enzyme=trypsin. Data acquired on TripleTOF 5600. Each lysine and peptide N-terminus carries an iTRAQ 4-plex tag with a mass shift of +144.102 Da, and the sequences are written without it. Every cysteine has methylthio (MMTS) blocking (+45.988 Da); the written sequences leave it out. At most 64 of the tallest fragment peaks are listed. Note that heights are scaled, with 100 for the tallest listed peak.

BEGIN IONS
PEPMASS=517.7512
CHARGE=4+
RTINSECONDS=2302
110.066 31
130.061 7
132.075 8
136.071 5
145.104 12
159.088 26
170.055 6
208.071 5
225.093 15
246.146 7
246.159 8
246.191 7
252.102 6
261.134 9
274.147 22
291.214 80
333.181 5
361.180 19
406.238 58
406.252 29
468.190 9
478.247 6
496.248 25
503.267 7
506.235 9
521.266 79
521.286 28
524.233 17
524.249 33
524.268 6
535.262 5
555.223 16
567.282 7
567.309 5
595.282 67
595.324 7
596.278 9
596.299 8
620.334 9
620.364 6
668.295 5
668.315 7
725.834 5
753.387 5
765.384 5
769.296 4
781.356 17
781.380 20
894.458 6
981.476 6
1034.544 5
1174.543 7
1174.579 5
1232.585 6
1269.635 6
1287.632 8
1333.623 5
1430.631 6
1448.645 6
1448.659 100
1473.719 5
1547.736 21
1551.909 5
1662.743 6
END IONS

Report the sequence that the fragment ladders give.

The precursor at m/z 517.7512, charge 4+, has a neutral mass of 2066.976 Da.

y ions: C-terminus first, starting mass water plus a proton (19.018):
y1 291.214: +272.196 = K(+144.10)
y2 406.238: +115.024 = D
y3 521.266: +115.028 = D
y4 620.334: +99.068 = V
y? 1174.543: +554.209 = a gap (residues unknown)
y? 1287.632: +113.089 = L/I
y? 1473.719: +186.087 = W
Interval from the last y ion to the full peptide (MH+): 594.26 = a gap (residues unknown)

b series, read from the N-terminus, beginning at a proton (1.007):
b1 274.147: +273.140 = E with the terminal +144.10
b2 361.180: +87.033 = S
b3 524.249: +163.069 = Y
b4 595.282: +71.033 = A
b5 781.356: +186.074 = W
b6 894.458: +113.102 = L/I
b7 981.476: +87.018 = S
b9 1232.585: +251.109 = tentatively H + N, order unknown
b10 1333.623: +101.038 = T
b11 1448.659: +115.036 = D
b12 1547.736: +99.077 = V
b13 1662.743: +115.007 = D
Last b ion to whole peptide (MH+, less water): 387.23 = tentatively D + K(+144.10), order unknown

That gives ESYAWLS{251.109}TDVDDK; these steps do not settle the rest. I and L are not distinguished.

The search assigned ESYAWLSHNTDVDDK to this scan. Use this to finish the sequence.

HN accounts for the 251.109 gap (calc. 251.102).
Its calculated mass is 2066.979 Da, and the precursor gives 2066.976.

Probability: 99%
Fragment ions: 246.159 a1 | 261.134 y3(2+) | 274.147 b1 | 291.214 y1 | 361.180 b2 | 406.238 y2 | 496.248 a3 | 503.267 y3-18 | 506.235 b3-18 | 521.266 y3 | 524.249 b3 | 535.262 y8-18(2+) | 595.282 b4 | 620.334 y4 | 781.356 b5 | 894.458 b6 | 981.476 b7 | 1174.543 y9 | 1232.585 b9 | 1269.635 y10-18 | 1287.632 y10 | 1333.623 b10 | 1430.631 b11-18 | 1448.659 b11 | 1473.719 y11 | 1547.736 b12 | 1662.743 b13